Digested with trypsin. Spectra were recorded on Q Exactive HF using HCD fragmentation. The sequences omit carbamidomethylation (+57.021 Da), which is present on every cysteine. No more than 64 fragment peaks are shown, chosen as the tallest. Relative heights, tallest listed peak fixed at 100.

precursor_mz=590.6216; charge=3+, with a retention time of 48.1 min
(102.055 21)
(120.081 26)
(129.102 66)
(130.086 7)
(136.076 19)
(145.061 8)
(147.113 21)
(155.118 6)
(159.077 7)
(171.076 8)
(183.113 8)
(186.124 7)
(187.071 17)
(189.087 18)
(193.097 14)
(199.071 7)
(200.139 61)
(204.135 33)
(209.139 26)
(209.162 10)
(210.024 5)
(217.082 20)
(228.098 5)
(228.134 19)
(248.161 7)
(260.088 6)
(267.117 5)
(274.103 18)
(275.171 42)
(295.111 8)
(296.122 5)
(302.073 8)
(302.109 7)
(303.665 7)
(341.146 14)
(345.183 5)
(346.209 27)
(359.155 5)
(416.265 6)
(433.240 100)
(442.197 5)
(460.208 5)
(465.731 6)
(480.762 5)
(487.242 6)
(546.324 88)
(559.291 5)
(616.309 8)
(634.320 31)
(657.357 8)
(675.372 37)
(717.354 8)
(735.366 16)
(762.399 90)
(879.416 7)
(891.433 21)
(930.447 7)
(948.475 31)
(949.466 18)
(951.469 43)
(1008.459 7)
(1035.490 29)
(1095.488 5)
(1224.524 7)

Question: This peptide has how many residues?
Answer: 18 residues long.

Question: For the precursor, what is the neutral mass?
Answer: With 1.00728 as the proton mass, (m/z − 1.00728) × 3 = 1768.843 Da.

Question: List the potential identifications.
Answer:
  FKDGSVTSGESEISAAGK [0.99]

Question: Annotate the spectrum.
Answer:
102.055: immonium E
120.081: immonium F
129.102: y1-H2O
130.086: y1-NH3
145.061: internal GS
147.113: y1
159.077: internal SA
171.076: internal TS-H2O
186.124: y2-H2O
187.071: internal GE
189.087: internal TS
199.071: internal ES-H2O
204.135: y2
217.082: internal ES
260.088: internal DGS
274.103: internal SGE
275.171: y3
346.209: y4
359.155: internal DGSV
433.240: y5
465.731: y10-H2O++
546.324: y6
616.309: b6-H2O
634.320: b6
657.357: y7-H2O
675.372: y7
717.354: b7-H2O
735.366: b7
762.399: y8
879.416: b9
891.433: y9
930.447: y10-H2O
948.475: y10
1008.459: b10
1035.490: y11
1095.488: b11
1224.524: b12

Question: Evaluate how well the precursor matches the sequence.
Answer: Expected m/z 590.6233; deviation -2.8 ppm.

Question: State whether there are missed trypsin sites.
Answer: Yes, 1; the enzyme did not cut after K2.

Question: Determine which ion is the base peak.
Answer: For m/z 433.240, the assignment is y5: the last 5 residues (SAAGK), charge 1+.